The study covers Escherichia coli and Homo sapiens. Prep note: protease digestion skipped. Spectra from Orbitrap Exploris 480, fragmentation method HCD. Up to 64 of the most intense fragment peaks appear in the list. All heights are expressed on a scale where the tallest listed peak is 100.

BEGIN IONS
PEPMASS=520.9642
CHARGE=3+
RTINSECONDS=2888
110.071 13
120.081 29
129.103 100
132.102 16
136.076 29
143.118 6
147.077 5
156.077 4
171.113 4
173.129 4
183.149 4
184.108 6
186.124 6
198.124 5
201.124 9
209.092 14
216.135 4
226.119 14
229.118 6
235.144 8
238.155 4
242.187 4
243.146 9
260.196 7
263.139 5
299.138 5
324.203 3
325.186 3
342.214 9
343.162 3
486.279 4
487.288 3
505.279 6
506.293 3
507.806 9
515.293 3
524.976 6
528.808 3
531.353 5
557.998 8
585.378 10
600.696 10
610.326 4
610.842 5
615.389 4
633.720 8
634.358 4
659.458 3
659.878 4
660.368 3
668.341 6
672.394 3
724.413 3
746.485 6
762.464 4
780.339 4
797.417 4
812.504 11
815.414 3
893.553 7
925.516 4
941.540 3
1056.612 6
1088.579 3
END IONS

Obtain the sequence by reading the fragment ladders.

The precursor appears at m/z 520.9642 with charge 3+; its neutral mass is 1559.871 Da.

y ladder (C-terminus first), start = water + proton (19.018):
y1 132.102: +113.084 = L/I
y2 260.196: +128.094 = K
y ion 531.353: +271.157 = a stretch that the mass alone does not identify
y ion 659.458: +128.105 = K
y ion 746.485: +87.027 = S
y ion 893.553: +147.068 = F
y ion 1056.612: +163.059 = Y
Step from the final y ion to the whole peptide (MH+): 504.27 = a stretch that the mass alone does not identify

The b series goes from the N-terminus, and its starting value is a proton (1.007):
b2 243.146: +242.139 = a gap that could be E + L/I, or K + N
b3 342.214: +99.068 = V
b4 505.279: +163.065 = Y
b5 668.341: +163.062 = Y
b6 815.414: +147.073 = F

Putting the steps together: [242.139]VYYFSK[271.157]KL. This is not a full sequence. L stands for leucine or isoleucine, which have the same mass.

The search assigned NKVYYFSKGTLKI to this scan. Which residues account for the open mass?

NK accounts for the 242.139 gap (calc. 242.138).
GTL accounts for the 271.157 gap (calc. 271.153).
The peptide's calculated mass is 1559.871 Da.

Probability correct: 0.99
Peak labels: [(120.081, "imm F"), (132.102, "y1"), (136.076, "imm Y"), (226.119, "b2-NH3"), (242.187, "y2-H2O"), (243.146, "b2"), (260.196, "y2"), (324.203, "b3-H2O"), (325.186, "b3-NH3"), (342.214, "b3"), (505.279, "b4"), (515.293, "precursor-NH3^3+"), (528.808, "y9^2+"), (531.353, "y5"), (659.458, "y6"), (659.878, "y11^2+"), (668.341, "b5"), (746.485, "y7"), (815.414, "b6"), (893.553, "y8"), (1056.612, "y9")]